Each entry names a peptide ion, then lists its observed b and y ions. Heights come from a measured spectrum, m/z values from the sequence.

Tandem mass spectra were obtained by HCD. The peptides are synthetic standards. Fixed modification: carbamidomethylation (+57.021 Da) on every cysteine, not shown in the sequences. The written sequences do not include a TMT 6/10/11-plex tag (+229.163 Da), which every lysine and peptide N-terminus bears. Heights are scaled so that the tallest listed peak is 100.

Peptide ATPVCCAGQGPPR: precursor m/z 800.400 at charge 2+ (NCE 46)
175.119 19 y1
272.172 7 y2
301.207 100 b1
369.224 24 y3
402.255 52 b2
426.246 22 y4
499.308 3 b3
554.305 3 y5
598.376 23 b4
611.326 9 y6
682.363 9 y7
758.407 9 b5
842.394 9 y8
918.438 6 b6
989.475 3 b7
1002.424 9 y9
1046.496 3 b8
1101.493 4 y10
1174.555 1 b9
1198.546 14 y11
1299.593 1 y12

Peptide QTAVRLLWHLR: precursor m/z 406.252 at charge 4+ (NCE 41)
175.119 72 y1
213.135 18 y3++
288.203 64 y2
358.229 25 b1
393.245 100 b5++
425.262 49 y3
449.787 17 b6++
459.276 22 b2
497.309 2 y7++
506.329 8 b7++
530.314 24 b3
546.843 3 y8++
582.362 3 y9++
611.341 12 y4
629.382 15 b4
632.885 3 y10++
724.425 7 y5
785.483 1 b5
837.509 5 y6
898.567 1 b6

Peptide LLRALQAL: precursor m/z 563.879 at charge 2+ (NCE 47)
132.102 56 y1
203.139 17 y2
331.198 5 y3
342.242 16 b4++
343.254 100 b1
398.784 13 b5++
456.338 60 b2
462.813 21 b6++
612.439 11 b3
671.420 11 y6
683.477 3 b4
784.504 16 y7
796.561 8 b5
924.619 3 b6

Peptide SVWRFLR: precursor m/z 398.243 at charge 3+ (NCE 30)
175.119 77 y1
218.139 5 y3++
288.203 22 y2
296.190 4 y4++
317.202 40 b1
379.729 69 b4++
389.230 10 y5++
416.271 100 b2
435.271 75 y3
438.764 12 y6++
453.263 27 b5++
509.805 35 b6++
591.373 1 y4
602.350 18 b3
905.519 1 b5